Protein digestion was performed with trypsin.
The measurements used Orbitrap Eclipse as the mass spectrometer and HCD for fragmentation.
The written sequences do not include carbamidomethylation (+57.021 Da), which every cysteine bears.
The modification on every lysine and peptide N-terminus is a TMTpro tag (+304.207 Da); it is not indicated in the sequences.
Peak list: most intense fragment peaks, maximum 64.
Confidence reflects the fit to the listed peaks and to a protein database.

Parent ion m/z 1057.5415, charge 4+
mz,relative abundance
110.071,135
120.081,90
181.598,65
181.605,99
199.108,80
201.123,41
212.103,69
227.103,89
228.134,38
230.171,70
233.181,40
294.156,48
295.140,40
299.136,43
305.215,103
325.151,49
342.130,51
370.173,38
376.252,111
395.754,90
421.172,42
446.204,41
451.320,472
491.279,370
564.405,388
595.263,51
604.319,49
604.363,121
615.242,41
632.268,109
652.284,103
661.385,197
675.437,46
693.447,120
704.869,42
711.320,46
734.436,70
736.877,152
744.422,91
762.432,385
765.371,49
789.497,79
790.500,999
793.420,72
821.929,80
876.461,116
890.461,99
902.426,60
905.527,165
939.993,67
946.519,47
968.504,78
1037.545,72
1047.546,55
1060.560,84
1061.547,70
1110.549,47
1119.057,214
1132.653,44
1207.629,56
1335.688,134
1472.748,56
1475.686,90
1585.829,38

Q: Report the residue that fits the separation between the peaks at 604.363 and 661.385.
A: Peak-to-peak difference 57.022; matches glycine (G), residue mass 57.021.

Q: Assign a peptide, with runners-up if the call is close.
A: {"ADIGTPSNFQHIGHVGWDPNTGFDLNNLDPELK": "high"}

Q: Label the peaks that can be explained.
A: 451.320 y1 | 564.405 y2 | 693.447 y3 | 790.500 y4 | 395.754 y4²⁺ | 905.527 y5 | 1132.653 y7 | 376.252 b1 | 491.279 b2 | 604.363 b3 | 661.385 b4 | 762.432 b5 | 946.519 b7 | 1060.560 b8 | 1207.629 b9 | 1335.688 b10 | 1472.748 b11 | 736.877 b11²⁺ | 1585.829 b12 | 793.420 b12²⁺ | 821.929 b13²⁺ | 890.461 b14²⁺ | 939.993 b15²⁺ | 968.504 b16²⁺ | 1061.547 b17²⁺ | 1119.057 b18²⁺ | 675.437 y3-H2O | 744.422 b5-H2O | 1110.549 b18-NH3²⁺ | 734.436 a5 | 199.108 int. TP | 212.103 int. PN | 227.103 int. PE | 228.134 int. LN | 294.156 int. GHV | 299.136 int. PSN | 342.130 int. DPE | 370.173 int. PNTG | 421.172 int. TGFD | 446.204 int. PSNF | 632.268 int. PNTGFD | 711.320 int. PSNFQH | 110.071 imm(H) | 120.081 imm(F) | 305.215 tag ion